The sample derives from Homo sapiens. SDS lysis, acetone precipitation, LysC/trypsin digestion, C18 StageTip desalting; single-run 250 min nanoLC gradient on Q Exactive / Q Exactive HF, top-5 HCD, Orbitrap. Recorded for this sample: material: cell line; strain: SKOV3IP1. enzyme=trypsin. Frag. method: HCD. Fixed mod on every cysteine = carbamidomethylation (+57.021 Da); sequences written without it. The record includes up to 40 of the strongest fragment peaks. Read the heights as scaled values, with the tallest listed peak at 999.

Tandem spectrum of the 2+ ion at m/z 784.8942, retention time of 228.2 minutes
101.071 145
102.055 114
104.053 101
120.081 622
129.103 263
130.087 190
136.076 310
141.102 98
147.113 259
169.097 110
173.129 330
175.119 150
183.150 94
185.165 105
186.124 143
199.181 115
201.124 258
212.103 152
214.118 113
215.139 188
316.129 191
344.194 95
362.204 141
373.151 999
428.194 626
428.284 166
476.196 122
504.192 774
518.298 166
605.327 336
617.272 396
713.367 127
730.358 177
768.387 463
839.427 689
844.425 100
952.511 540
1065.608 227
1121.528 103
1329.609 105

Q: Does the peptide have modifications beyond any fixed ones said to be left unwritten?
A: Yes, the peptide carries cyclisation to pyroglutamate on the N-terminus.

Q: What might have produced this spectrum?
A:
1. [Gln->pyro-Glu]-QFGGMLLAYSGVQSK [99%]

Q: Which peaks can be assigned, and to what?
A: 147.113 = y1; 362.204 = y3; 518.298 = y5; 605.327 = y6; 768.387 = y7; 839.427 = y8; 952.511 = y9; 316.129 = b3; 373.151 = b4; 504.192 = b5; 617.272 = b6; 730.358 = b7; 129.103 = y1-H2O; 130.087 = y1-NH3; 344.194 = y3-H2O; 476.196 = a5; 101.071 = immonium Q; 104.053 = immonium M; 120.081 = immonium F; 136.076 = immonium Y